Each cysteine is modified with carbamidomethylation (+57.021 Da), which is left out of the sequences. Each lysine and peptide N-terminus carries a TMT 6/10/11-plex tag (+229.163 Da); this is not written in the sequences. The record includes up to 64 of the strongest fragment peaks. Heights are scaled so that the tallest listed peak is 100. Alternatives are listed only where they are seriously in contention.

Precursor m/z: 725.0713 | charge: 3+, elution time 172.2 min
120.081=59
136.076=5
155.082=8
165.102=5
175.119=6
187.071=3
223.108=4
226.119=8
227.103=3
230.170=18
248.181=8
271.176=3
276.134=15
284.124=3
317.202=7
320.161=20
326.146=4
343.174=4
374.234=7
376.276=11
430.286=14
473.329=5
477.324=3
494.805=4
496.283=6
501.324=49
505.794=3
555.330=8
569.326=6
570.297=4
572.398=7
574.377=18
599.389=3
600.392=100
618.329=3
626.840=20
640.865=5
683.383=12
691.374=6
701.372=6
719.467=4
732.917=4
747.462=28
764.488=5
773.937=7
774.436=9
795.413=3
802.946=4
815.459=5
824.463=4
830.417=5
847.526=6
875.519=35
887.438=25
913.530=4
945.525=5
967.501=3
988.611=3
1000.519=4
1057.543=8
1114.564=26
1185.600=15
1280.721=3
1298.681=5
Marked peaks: 223.108 = y2, 320.161 = y3, 701.372 = y6, 830.417 = y7, 887.438 = y8, 1000.519 = y9, 1057.543 = y10, 1114.564 = y11, 1185.600 = y12, 1298.681 = y13, 317.202 = b1, 430.286 = b2, 501.324 = b3, 600.392 = b4, 747.462 = b5, 875.519 = b6, 988.611 = b7, 473.329 = a3, 572.398 = a4, 719.467 = a5, 847.526 = a6, 155.082 = internal PG, 187.071 = internal GE, 226.119 = internal PQ, 276.134 = internal FQ, 343.174 = internal GER, 120.081 = imm. F, 230.170 = cleaved tag
Top candidate: SLAVFQLAGGIGERPQPGF - very strong, 99%
Elemental formula: C97[13C]4H158N25[15N]O27 | Explained intensity: 70% | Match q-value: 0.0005 | From protein: Phosphoacetylglucosamine mutase (PGM3, O95394) | Protein positions: 524-542 | Organism: Homo sapiens | Measured neutral mass: 2172.192 Da | Termini: one end was not made by the enzyme | Residues the ladder does not order: R14-Q16, G18-F19

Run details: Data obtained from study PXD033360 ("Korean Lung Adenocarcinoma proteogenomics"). The sample analysed here came from Homo sapiens. Conditions of this sample: material: lung tissue; clinical group: never-smoker lung adenocarcinoma without EGFR or ALK alteration; extract: tryptic peptides, high-pH reversed-phase fraction, global proteome; fraction: 22. Digest: trypsin. Tandem mass spectra were obtained on Q Exactive by means of HCD fragmentation.